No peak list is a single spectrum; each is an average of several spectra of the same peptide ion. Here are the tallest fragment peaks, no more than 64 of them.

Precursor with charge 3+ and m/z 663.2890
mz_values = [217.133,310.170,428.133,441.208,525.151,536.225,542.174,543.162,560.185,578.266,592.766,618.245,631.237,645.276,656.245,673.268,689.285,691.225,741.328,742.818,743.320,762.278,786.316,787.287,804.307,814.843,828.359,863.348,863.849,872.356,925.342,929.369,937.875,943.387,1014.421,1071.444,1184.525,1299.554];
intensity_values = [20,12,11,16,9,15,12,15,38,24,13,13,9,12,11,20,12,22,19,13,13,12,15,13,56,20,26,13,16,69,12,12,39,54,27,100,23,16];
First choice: IMDGSNADIGAN[Deamidated]SYHMYK [0.99]
Intensity explained: 77% | Cleavages seen: 15 of 17 | Protein match: 4-hydroxy-7-methoxy-3-oxo-3,4-dihydro-2H-1,4-benzoxazin-2-yl glucoside beta-D-glucosidase 2, chloroplastic (GLU2, Q41761) | Residues: 115-132 | Taxon: Zea mays | Stretches of unproven order: G4-S5, Y17-K18
Explained peaks: [(310.170, "y2"), (441.208, "y3"), (578.266, "y4"), (741.328, "y5"), (828.359, "y6"), (943.387, "y7"), (1014.421, "y8"), (1071.444, "y9"), (536.225, "y9++"), (1184.525, "y10"), (592.766, "y10++"), (1299.554, "y11"), (742.818, "y13++"), (814.843, "y15++"), (872.356, "y16++"), (937.875, "y17++"), (618.245, "b6"), (689.285, "b7"), (804.307, "b8"), (863.348, "y16-H2O++"), (863.849, "y16-NH3++"), (929.369, "y17-NH3++"), (787.287, "b8-NH3"), (217.133, "a2"), (743.320, "y13++ M+1")]

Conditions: Organism of origin: Zea mays. Fragmentation by CID.